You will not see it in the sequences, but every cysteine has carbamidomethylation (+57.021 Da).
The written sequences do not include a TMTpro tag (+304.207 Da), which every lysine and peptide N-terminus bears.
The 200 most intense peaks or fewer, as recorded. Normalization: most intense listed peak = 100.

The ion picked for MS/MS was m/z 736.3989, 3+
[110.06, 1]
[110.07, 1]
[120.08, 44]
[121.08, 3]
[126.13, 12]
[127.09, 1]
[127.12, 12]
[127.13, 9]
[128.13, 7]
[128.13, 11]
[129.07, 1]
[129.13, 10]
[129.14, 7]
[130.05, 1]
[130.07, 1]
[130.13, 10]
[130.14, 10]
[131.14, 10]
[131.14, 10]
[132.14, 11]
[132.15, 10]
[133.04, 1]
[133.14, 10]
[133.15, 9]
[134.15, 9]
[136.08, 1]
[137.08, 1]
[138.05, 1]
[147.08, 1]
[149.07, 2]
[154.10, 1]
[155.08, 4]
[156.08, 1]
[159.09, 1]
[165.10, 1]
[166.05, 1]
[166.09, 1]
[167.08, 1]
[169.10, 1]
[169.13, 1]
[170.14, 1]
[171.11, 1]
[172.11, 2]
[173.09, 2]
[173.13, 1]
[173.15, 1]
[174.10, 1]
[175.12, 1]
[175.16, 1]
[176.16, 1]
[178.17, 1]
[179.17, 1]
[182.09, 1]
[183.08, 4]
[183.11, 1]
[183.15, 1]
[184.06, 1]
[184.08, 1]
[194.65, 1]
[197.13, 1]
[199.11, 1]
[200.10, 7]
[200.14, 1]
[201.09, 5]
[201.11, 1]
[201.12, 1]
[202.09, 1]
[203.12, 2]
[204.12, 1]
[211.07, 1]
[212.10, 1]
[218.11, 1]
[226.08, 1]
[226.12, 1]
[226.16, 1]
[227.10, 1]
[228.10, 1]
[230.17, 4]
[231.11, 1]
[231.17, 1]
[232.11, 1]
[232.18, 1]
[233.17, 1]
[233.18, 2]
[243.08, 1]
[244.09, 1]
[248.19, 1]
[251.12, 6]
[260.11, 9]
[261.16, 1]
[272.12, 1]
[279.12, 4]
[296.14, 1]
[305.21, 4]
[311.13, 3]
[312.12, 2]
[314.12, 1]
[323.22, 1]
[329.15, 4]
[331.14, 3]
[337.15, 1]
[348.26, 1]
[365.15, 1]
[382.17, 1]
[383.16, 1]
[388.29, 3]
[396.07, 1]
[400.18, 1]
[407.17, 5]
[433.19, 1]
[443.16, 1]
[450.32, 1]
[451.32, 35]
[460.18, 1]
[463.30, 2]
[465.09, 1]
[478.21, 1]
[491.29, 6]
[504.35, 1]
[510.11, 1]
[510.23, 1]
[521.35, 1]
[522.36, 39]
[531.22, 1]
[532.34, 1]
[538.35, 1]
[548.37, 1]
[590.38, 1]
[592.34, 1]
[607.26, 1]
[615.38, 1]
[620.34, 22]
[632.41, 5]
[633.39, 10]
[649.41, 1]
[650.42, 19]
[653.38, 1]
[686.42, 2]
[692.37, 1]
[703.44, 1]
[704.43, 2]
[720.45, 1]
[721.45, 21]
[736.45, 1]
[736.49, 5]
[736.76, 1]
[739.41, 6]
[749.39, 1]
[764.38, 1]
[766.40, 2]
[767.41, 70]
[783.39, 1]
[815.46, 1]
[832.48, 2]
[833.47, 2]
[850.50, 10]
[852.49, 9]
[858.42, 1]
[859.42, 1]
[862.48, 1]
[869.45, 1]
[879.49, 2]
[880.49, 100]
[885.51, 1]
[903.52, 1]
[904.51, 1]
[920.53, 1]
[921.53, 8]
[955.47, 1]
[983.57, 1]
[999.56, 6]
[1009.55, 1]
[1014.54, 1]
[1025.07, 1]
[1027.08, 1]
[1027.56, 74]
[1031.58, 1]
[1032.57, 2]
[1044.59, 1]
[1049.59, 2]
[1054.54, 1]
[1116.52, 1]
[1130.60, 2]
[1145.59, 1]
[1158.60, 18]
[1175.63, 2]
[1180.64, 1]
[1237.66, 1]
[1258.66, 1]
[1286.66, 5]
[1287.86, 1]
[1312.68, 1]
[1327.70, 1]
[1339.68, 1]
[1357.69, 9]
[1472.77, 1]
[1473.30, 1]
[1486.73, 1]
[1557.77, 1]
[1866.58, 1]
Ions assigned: 451.32 y1; 226.16 y1++; 522.36 y2; 650.42 y3; 721.45 y4; 850.50 y5; 921.53 y6; 1049.59 y7; 1180.64 y8; 1327.70 y9; 491.29 b1; 620.34 b2; 767.41 b3; 880.49 b4; 1027.56 b5; 1158.60 b6; 1286.66 b7; 1357.69 b8; 1486.73 b9; 1557.77 b10; 504.35 y2-H2O; 632.41 y3-H2O; 633.39 y3-NH3; 703.44 y4-H2O; 704.43 y4-NH3; 832.48 y5-H2O; 833.47 y5-NH3; 903.52 y6-H2O; 904.51 y6-NH3; 1031.58 y7-H2O; 1032.57 y7-NH3; 749.39 b3-H2O; 862.48 b4-H2O; 1009.55 b5-H2O; 1339.68 b8-H2O; 463.30 a1; 592.34 a2; 739.41 a3; 852.49 a4; 999.56 a5; 1130.60 a6; 1258.66 a7; 172.11 internal QA-CO; 173.09 internal AE-CO; 183.08 internal AE-H2O; 200.10 internal QA; 201.09 internal AE; 232.11 internal MQ-CO; 233.17 internal FI-CO; 251.12 internal FM-CO; 260.11 internal MQ; 261.16 internal FI; 272.12 internal AEA; 279.12 internal FM; 311.13 internal QAE-H2O; 329.15 internal QAE; 331.14 internal MQA; 400.18 internal QAEA; 407.17 internal FMQ; 460.18 internal MQAE; 478.21 internal FMQA; 120.08 imm F; 159.09 imm W; 305.21 tag ion; 126.13 tag reporter; 127.12 tag reporter; 127.13 tag reporter; 128.13 tag reporter; 128.13 tag reporter; 129.13 tag reporter; 129.14 tag reporter; 130.13 tag reporter; 130.14 tag reporter; 131.14 tag reporter; 131.14 tag reporter; 132.14 tag reporter; 132.15 tag reporter; 133.14 tag reporter; 133.15 tag reporter; 134.15 tag reporter; 121.08 imm F iso1; 174.10 internal AE-CO iso1; 201.11 internal QA iso1; 202.09 internal AE iso1
Best candidate: WEFIFMQAEAQAK
Reliability: 0.99
Modified residues: only the fixed ones | Elemental formula: C91[13C]14H157N19[15N]4O26S | Error: +0.3 ppm | Share of listed intensity explained: 91% | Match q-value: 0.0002 | Protein match: Regulator of G-protein signaling 7 (Rgs7, P49803) | Species: Rattus norvegicus | Stretches of unproven order: none

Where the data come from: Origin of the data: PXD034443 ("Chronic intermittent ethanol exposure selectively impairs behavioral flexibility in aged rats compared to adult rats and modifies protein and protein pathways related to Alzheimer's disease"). Sample from Rattus norvegicus. Conditions of this sample: material: hippocampus; time: young adult (8 weeks old at start); tmt mix: ethanol gavage and water gavage rats; fraction: 14. Proteolytic enzyme: trypsin. Mass spectrometer: Q Exactive HF.